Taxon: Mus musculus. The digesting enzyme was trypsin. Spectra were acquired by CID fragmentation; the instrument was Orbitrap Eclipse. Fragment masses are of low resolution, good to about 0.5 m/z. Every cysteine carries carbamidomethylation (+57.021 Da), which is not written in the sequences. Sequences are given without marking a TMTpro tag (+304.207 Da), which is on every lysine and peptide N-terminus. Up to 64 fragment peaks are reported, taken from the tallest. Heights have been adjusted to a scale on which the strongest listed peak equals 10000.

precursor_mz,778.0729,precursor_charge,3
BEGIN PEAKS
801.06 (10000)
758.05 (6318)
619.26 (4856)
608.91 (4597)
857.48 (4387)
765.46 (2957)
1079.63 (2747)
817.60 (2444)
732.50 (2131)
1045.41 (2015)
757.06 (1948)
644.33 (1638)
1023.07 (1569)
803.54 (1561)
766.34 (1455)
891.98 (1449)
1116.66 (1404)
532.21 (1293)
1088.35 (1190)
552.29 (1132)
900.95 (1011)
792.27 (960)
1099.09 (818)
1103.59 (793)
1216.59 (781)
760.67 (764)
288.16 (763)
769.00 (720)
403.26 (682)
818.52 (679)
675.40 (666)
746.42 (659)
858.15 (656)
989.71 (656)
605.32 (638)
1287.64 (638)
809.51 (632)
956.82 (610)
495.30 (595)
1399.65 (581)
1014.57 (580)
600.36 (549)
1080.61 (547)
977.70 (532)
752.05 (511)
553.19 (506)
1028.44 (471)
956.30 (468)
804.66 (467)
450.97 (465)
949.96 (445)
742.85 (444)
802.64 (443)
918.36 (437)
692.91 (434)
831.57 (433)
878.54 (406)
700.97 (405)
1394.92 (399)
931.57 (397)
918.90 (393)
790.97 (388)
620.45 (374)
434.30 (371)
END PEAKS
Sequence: EQLDQANLANQALSEDIR
Match probability: 99%
PTMs: only the fixed ones; Calculated monoisotopic mass: 2331.1991 Da; Precursor mass error: -1.0 ppm; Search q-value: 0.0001; Protein match: Rootletin (Crocc, Q8CJ40); Protein's organism: Mus musculus
Matched peaks:
BEGIN PEAKS
801.06 (10000) [b12(2+)]
758.05 (6318) [?]
619.26 (4856) [y5]
608.91 (4597) [b8(2+)]
857.48 (4387) [b13(2+)]
765.46 (2957) [b11(2+)]
1079.63 (2747) [b17(2+)]
817.60 (2444) [?]
732.50 (2131) [y6]
1045.41 (2015) [y9]
757.06 (1948) [?]
644.33 (1638) [b9(2+)]
1023.07 (1569) [b16(2+)]
803.54 (1561) [y7]
766.34 (1455) [?]
891.98 (1449) [b14-H2O(2+)]
1116.66 (1404) [y10]
532.21 (1293) [y4]
1088.35 (1190) [?]
552.29 (1132) [b7(2+)]
900.95 (1011) [b14(2+)]
792.27 (960) [?]
1099.09 (818) [?]
1103.59 (793) [b7]
1216.59 (781) [b8]
760.67 (764) [?]
288.16 (763) [y2]
769.00 (720) [?]
403.26 (682) [y3]
818.52 (679) [?]
675.40 (666) [b3]
746.42 (659) [?]
858.15 (656) [?]
989.71 (656) [b6]
605.32 (638) [?]
1287.64 (638) [b9]
809.51 (632) [?]
956.82 (610) [?]
495.30 (595) [?]
1399.65 (581) [?]
1014.57 (580) [?]
600.36 (549) [?]
1080.61 (547) [?]
977.70 (532) [?]
752.05 (511) [?]
553.19 (506) [?]
1028.44 (471) [?]
956.30 (468) [?]
804.66 (467) [y7 13C]
450.97 (465) [?]
949.96 (445) [y17(2+)]
742.85 (444) [?]
802.64 (443) [?]
918.36 (437) [b5]
692.91 (434) [?]
831.57 (433) [?]
878.54 (406) [?]
700.97 (405) [?]
1394.92 (399) [?]
931.57 (397) [y8]
918.90 (393) [?]
790.97 (388) [?]
620.45 (374) [y5 13C]
434.30 (371) [b1]
END PEAKS